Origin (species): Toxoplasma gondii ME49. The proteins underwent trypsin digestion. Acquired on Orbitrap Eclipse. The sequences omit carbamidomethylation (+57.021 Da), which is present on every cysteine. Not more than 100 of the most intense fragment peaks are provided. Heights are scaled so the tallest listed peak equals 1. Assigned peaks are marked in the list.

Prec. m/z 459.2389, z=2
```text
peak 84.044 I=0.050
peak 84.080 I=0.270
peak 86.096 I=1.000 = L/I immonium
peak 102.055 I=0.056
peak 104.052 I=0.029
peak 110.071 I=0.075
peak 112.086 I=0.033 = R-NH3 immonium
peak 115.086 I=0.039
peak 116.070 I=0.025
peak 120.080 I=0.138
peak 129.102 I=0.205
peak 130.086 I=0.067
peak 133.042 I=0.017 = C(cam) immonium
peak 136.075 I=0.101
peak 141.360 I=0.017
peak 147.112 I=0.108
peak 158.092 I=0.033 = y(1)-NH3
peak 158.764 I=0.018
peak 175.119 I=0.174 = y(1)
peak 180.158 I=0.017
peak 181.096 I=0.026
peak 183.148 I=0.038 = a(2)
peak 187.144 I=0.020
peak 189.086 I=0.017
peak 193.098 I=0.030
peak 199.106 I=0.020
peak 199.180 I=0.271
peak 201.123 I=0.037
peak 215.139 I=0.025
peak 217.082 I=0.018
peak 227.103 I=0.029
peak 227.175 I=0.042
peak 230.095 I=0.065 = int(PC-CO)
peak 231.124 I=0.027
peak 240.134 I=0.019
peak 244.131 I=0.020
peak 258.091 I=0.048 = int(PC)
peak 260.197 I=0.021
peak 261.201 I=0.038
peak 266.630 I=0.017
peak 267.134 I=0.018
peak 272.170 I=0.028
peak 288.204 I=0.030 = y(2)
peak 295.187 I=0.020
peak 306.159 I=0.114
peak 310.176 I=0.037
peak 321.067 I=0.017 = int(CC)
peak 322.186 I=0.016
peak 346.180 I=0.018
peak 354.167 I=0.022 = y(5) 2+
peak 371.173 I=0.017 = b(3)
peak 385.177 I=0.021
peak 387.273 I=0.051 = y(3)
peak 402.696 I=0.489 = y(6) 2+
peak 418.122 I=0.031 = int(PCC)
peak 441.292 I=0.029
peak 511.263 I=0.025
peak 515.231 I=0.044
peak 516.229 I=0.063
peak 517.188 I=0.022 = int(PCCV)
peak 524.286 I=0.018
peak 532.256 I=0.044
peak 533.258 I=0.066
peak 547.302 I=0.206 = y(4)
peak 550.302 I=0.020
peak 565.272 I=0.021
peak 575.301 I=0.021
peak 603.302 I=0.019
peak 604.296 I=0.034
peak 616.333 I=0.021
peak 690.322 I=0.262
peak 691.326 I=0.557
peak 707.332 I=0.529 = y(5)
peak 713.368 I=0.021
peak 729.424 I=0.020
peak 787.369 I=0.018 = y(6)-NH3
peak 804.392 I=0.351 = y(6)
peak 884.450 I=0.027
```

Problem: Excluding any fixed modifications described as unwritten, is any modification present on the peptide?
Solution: No, there is none to report.

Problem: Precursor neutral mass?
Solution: 916.463 Da, i.e. (m/z − 1.00728) × 2.

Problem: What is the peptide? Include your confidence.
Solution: LPCCVLR (0.99)

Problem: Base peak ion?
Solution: The signal at m/z 86.096 is annotated L/I immonium: the immonium ion of leucine or isoleucine.

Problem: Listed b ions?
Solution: b3.

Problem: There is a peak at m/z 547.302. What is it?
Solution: Identity of m/z 547.302: y(4) - the last 4 residues (CVLR), charge 1+.

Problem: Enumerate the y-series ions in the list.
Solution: y1, y2, y3, y4, y5 and y6.